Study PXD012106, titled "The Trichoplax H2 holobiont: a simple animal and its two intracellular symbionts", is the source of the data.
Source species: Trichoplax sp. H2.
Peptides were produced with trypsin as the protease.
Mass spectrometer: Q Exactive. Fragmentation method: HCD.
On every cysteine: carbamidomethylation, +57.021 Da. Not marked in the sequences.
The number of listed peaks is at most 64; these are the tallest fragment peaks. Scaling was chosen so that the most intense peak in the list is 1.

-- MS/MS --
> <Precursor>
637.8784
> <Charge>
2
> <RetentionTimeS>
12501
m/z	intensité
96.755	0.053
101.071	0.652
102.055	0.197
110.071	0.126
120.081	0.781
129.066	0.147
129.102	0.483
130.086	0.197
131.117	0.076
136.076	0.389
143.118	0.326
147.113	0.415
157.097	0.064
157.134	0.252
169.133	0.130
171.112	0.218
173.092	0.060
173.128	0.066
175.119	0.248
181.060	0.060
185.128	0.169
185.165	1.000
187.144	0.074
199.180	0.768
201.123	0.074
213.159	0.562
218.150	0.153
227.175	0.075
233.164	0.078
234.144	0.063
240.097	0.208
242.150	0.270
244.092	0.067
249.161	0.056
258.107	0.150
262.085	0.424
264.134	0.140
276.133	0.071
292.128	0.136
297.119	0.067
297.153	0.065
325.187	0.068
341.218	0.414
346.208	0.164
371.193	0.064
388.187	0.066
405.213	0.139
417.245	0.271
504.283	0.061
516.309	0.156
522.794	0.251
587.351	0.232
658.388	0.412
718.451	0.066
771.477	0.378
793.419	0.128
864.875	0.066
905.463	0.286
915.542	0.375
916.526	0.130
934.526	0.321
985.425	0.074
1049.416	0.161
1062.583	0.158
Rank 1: VIQYLAAVAGAAK
Probability: 99%
Theoretical neutral mass: 1273.7394 Da | Backbone bonds with an ion: 10 of 12 | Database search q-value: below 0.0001 | Neutral mass: 1273.742 Da | Order not shown by the fragments: V1-I2, G10-A11
Peak annotations: 185.165 (a(2)+), 101.071 (immonium Q), 213.159 (b(2)+), 129.102 (y(1)-H2O+), 147.113 (y(1)+), 341.218 (b(3)+), 658.388 (y(8)+), 136.076 (immonium Y), 771.477 (y(9)+), 934.526 (y(10)+), 417.245 (y(5)+), 242.150 (int AAV), 587.351 (y(7)+), 130.086 (y(1)-NH3+), 346.208 (y(4)+), 1062.583 (y(11)+), 516.309 (y(6)+), 218.150 (y(2)+), 405.213 (int IQY), 201.123 (y(2)-NH3+), 504.283 (b(4)+)